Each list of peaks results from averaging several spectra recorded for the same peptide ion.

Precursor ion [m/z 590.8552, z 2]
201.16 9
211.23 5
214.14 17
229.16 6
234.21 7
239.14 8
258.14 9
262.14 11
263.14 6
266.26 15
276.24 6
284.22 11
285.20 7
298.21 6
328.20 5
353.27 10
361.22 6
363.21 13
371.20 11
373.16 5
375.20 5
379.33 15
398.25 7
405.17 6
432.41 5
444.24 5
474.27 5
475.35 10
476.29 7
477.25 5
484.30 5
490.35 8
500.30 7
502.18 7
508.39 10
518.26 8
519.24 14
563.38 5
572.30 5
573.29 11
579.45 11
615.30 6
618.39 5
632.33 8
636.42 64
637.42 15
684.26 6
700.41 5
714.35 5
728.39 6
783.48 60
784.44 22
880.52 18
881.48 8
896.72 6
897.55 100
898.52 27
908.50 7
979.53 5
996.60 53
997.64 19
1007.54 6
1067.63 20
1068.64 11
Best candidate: LAVNFGAEIL[+6.0201]K
ID confidence: near certain, 99%
PTMs: a heavy SILAC label on L10
Molecular formula: C49[13C]6H91N13O15
Explained intensity: 56%
Cleavages seen: 8 of 10
Protein match: Transaldolase A (talA, P0A867)
Peak annotations: 266.26 = y2 or b3-H2O, 284.22 = b3, 361.22 = y3-H2O, 379.33 = y3, 398.25 = b4, 508.39 = y4, 579.45 = y5, 618.39 = y6-H2O, 636.42 = y6, 637.42 = y6+i, 783.48 = y7, 880.52 = y8-NH3, 881.48 = y8-NH3+i, 897.55 = y8, 979.53 = y9-NH3, 996.60 = y9, 997.64 = y9+i, 1067.63 = y10, 1068.64 = y10+i

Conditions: This sample is of Escherichia coli origin. Fragmentation used: HCD. Fragment m/z values are accurate only to about 0.5.